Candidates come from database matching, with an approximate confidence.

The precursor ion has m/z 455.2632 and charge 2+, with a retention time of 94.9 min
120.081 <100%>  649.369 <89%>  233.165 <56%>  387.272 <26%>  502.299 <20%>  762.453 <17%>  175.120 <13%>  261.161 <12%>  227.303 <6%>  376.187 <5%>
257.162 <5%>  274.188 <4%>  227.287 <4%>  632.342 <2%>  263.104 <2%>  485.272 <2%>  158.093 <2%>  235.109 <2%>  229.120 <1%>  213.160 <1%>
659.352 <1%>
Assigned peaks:
120.081	immonium F
158.093	y1-NH3
175.120	y1
213.160	int. IV
229.120	int. DI
233.165	a2
235.109	int. FD-CO
257.162	y2-NH3
261.161	b2
263.104	int. FD
274.188	y2
376.187	int. LFD
387.272	y3
485.272	y4-NH3
502.299	y4
632.342	y5-NH3
649.369	y5
762.453	y6
Call: FLFDIVR
Confidence: near certain, 99%
Modified residues: none
Bonds covered: 6 of 6
From protein: Protein TIC 214 (TIC214, P56785)
Observed mass: 908.512 Da

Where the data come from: Species of origin: Arabidopsis thaliana. Enzymatic digestion was performed using trypsin. Tandem mass spectra were obtained on Orbitrap Exploris 480 by means of HCD fragmentation.